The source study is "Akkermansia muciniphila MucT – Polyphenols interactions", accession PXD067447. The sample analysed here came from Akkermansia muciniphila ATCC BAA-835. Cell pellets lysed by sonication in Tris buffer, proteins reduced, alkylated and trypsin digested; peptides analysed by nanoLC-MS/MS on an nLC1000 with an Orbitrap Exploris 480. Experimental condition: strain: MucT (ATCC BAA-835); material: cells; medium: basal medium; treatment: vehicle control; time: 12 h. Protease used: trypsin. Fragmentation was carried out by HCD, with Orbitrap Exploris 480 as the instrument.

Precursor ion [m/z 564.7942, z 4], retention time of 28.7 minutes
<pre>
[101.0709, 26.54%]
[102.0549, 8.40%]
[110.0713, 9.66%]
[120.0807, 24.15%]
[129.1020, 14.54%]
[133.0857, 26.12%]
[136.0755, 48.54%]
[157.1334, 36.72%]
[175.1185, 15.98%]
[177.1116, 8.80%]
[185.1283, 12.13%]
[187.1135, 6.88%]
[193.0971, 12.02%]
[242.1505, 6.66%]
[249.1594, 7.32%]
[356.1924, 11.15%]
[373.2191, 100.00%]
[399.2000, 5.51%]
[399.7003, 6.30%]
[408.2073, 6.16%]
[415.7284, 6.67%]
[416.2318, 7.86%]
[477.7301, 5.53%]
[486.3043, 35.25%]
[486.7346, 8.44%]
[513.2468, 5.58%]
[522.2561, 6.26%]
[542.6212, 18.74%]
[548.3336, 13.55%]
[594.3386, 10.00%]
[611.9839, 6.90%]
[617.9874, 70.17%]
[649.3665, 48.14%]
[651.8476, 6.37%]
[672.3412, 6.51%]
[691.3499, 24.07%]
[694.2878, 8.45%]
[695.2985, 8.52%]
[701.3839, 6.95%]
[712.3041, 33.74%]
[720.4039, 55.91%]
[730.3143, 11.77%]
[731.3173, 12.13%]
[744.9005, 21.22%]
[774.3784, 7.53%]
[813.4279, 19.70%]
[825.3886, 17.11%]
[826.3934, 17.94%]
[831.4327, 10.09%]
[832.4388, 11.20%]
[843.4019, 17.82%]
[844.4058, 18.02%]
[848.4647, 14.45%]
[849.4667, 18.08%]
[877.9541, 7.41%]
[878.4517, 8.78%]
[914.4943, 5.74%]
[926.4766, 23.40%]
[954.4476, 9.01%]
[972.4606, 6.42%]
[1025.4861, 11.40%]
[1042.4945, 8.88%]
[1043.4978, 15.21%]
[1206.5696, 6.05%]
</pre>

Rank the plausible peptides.
ALGYPEHSVDAIREMVGKGAR 0.99

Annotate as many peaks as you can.
617.9874 y17+++, 136.0755 imm. Y, 157.1334 a2, 691.3499 y19+++, 926.4766 y17++, 744.9005 y14++, 813.4279 y15++, 542.6212 y15+++, 826.3934 b15-H2O++, 175.1185 y1, 185.1283 b2, 594.3386 y11++, 110.0713 imm. H, 878.4517 y16++ isotope, 102.0549 imm. E, 416.2318 internal-MVGK, 877.9541 y16++, 701.3839 y13++, 242.1505 b3, 672.3412 y18+++, 651.8476 y12++
Further peaks fit a co-eluting peptide: EGTGHTFIQAYIPTR/3 at m/z 564.29, with 373.2191 y3, 486.3043 y4, 649.3665 y5, 720.4039 y6, 730.3143 b7, 843.4019 b8, 848.4647 y7, 1042.4945 b10